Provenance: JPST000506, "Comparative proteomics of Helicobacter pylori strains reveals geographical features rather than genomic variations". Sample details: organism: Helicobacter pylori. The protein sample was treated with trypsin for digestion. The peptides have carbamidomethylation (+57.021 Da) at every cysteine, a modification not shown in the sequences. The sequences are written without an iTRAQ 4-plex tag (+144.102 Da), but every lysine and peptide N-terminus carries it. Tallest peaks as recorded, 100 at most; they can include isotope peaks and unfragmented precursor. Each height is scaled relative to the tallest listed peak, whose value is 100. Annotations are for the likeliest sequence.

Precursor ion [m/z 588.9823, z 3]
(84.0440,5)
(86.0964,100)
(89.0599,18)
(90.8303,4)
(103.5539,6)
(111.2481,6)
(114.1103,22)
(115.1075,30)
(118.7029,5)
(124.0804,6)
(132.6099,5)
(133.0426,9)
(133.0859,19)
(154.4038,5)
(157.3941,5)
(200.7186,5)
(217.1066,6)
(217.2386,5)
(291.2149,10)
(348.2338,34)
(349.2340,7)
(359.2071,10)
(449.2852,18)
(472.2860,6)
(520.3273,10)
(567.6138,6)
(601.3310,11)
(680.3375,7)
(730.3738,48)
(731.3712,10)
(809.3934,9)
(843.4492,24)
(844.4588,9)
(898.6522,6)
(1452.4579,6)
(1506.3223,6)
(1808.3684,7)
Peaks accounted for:
immonium E-H2O	84.0440
immonium L/I	86.0964
reporter	114.1103
reporter	115.1075
immonium C(cam)	133.0426
y1	291.2149
y2	348.2338
y2 M+1	349.2340
b2	359.2071
y3	449.2852
b3	472.2860
y4	520.3273
b4	601.3310
b5	730.3738
b5 M+1	731.3712
y6	809.3934
b6	843.4492
b6 M+1	844.4588
Best candidate: VDLEELIECATGK
How sure: 0.99
Other candidates: none
Precursor error: +1.8 ppm
Share of listed intensity explained: 74%
Bonds covered: 10 of 12
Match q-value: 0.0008
Neutral mass: 1763.925 Da
Residues whose order the peaks leave open: V1-D2, E8-C9